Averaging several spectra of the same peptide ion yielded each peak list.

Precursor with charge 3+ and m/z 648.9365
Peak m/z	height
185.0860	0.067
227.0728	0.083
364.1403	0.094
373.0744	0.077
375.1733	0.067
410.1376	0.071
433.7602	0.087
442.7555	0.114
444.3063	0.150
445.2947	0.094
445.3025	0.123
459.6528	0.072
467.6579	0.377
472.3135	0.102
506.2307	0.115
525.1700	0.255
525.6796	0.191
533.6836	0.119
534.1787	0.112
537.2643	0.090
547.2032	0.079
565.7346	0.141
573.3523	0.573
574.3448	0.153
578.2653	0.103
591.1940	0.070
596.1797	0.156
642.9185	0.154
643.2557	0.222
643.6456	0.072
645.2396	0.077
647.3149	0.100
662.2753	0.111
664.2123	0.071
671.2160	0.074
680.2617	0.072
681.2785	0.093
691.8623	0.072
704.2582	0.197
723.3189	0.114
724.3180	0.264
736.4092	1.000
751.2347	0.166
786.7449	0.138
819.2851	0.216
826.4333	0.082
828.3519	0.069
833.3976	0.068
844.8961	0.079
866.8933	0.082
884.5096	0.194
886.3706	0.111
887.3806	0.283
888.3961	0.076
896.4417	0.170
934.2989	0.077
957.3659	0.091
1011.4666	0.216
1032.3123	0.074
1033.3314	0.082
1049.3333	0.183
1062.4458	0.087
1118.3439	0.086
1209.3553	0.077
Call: C[+57.0215]EREEDDDC[+57.0215]YEALLK - 99%
Monoisotopic mass: 1943.7877 Da; Explained intensity: 55%; Cleavages seen: 9 of 14; Residues whose order the peaks leave open: C1-E2, R3-E5, L13-K15
Interpreted peaks: internal-YEA (364.1403) | b6(2+) (410.1376) | y4 (444.3063) | b7(2+) (467.6579) | y8(2+) (506.2307) | b8(2+) (525.1700) | b8(2+) M+1 (525.6796) | y5 (573.3523) | b9-H2O(2+) (596.1797) | precursor-H2O(3+) (642.9185) | precursor-NH3(3+) (643.2557) | b5 (704.2582) | y6 (736.4092) | b11(2+) (751.2347) | b12(2+) (786.7449) | b6 (819.2851) | y13(2+) (828.3519) | y7 (896.4417) | b7 (934.2989) | y8 (1011.4666) | b8-NH3 (1032.3123) | b8-NH3 M+1 (1033.3314) | b8 (1049.3333) | b9 (1209.3553)

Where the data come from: The biological source of the sample is Zea mays. Tandem mass spectra were obtained by CID.